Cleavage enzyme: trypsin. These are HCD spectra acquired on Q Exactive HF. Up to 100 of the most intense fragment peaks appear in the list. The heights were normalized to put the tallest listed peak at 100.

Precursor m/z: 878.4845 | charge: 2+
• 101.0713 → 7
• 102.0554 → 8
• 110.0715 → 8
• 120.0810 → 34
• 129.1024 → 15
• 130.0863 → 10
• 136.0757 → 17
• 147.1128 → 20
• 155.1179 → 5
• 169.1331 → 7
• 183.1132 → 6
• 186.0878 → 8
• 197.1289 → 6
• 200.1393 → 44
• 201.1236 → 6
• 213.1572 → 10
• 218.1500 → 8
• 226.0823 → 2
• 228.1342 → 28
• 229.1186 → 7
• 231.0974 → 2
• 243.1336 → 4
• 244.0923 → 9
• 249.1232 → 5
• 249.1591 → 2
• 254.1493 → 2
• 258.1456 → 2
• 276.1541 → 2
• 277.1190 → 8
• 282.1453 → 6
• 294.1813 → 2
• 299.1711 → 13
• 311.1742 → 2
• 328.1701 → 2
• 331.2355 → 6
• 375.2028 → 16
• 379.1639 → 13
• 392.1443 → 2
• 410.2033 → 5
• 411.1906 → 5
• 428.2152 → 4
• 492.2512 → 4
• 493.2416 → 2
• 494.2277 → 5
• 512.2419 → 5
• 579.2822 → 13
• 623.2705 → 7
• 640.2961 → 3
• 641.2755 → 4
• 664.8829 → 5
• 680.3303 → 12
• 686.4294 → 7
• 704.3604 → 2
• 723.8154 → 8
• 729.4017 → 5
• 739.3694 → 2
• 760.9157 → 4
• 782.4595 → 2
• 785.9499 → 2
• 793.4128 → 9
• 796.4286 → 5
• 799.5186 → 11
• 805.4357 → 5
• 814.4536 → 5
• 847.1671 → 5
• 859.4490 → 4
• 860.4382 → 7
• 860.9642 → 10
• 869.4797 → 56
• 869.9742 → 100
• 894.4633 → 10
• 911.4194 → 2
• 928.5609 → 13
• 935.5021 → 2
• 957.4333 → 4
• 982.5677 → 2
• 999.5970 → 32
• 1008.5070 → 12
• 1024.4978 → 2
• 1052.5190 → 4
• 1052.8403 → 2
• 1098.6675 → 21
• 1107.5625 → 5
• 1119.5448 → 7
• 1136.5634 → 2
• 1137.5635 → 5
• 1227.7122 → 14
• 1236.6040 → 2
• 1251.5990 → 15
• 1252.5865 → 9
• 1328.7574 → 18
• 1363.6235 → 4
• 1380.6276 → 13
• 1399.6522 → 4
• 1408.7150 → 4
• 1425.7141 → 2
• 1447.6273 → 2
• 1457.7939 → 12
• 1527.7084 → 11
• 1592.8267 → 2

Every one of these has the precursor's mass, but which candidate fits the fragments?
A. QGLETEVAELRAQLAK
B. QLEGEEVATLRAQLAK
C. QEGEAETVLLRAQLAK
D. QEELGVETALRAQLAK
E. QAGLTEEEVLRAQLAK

A, sequence QGLETEVAELRAQLAK.

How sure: 0.99
Marked peaks:
* 101.07 = a1
* 102.06 = immonium E
* 129.10 = y1-H2O
* 130.09 = y1-NH3
* 147.11 = y1
* 186.09 = b2
* 200.14 = y2-H2O
* 201.12 = y2-NH3
* 218.15 = y2
* 229.12 = int. EV
* 231.10 = int. ET
* 243.13 = int. LE
* 282.15 = b3-NH3
* 299.17 = b3
* 331.24 = y3
* 410.20 = b4-H2O
* 411.19 = b4-NH3
* 428.22 = b4
* 512.24 = b5-NH3
* 640.30 = b6-H2O
* 641.28 = b6-NH3
* 664.88 = y12^2+
* 686.43 = y6
* 704.36 = b13-H2O^2+
* 729.40 = y13^2+
* 739.37 = b7-H2O
* 760.92 = b14-H2O^2+
* 785.95 = y14^2+
* 796.43 = b15-H2O^2+
* 799.52 = y7
* 805.44 = b15^2+
* 814.45 = y15^2+
* 869.48 = precursor-H2O^2+
* 869.97 = precursor-NH3^2+
* 928.56 = y8
* 982.57 = y9-NH3
* 999.60 = y9
* 1052.52 = b10-H2O
* 1098.67 = y10
* 1227.71 = y11
* 1328.76 = y12
* 1408.72 = b13-NH3
* 1457.79 = y13
* 1592.83 = b15-NH3
Likely interfering peptide: NLFEDQNTLTSICEK, 2+, precursor 877.92. Ions: b2 228.13, y2 276.15, b3 375.20, y3 379.16, y4 492.25, y5 579.28, y6 680.33, y7 793.41, y8 894.46, y9 1008.51, y10 1136.56, y11 1251.60, y12 1380.63, y13 1527.71